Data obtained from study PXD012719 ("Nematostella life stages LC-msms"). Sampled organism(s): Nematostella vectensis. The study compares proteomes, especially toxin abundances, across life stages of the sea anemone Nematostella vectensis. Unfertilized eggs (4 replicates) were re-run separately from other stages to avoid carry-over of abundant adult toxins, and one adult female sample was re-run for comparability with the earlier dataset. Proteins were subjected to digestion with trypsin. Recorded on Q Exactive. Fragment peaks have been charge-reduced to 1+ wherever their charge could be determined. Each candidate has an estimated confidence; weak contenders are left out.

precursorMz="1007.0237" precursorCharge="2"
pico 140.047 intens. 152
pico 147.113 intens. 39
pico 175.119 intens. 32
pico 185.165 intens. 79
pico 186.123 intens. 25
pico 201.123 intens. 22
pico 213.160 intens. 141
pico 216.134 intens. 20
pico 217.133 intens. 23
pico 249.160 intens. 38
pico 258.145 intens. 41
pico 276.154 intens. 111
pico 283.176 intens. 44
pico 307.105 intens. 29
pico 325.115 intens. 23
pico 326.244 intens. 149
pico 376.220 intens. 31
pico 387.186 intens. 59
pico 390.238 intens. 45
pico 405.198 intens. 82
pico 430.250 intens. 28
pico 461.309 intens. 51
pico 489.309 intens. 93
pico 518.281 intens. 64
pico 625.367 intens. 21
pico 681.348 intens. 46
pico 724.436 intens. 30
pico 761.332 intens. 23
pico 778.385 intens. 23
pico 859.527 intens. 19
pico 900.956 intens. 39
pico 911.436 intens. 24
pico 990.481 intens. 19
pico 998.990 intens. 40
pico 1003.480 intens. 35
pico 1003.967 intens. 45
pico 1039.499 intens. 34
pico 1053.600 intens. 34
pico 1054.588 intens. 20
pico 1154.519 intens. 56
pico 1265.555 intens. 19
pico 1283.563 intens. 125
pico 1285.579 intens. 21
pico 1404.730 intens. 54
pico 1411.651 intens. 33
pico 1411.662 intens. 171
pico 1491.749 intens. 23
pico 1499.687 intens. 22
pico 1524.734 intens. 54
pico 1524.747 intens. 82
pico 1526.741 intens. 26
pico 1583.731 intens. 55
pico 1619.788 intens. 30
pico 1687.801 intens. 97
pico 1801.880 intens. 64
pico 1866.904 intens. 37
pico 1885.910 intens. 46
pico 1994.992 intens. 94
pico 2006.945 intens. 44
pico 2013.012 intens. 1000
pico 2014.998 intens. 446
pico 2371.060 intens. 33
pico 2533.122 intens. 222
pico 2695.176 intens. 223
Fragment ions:
147.113 y1 +K
276.154 y2 +E
405.198 y3 +E
518.281 y4 +L
681.348 y5 +Y
911.436 y7 +TE
1039.499 y8 +Q
1154.519 y9 +D
1283.563 y10 +E
1411.662 y11 +K
1524.747 y12 +L
1687.801 y13 +Y
900.956 y14^2 +L
213.160 b2 +IV
326.244 b3 +L
489.309 b4 +Y
859.527 b7 +LKE
258.145 y2-18
387.186 y3-18
1265.555 y10-18
185.165 a2
461.309 a4
376.220 internal VLY
390.238 internal LYL
Putative IDs:
1. IVLYLKEDQTEYLEEK (prob. 99%)
Modifications: none; Elemental formula: C92H145N19O31; Cleavages seen: 13 of 15; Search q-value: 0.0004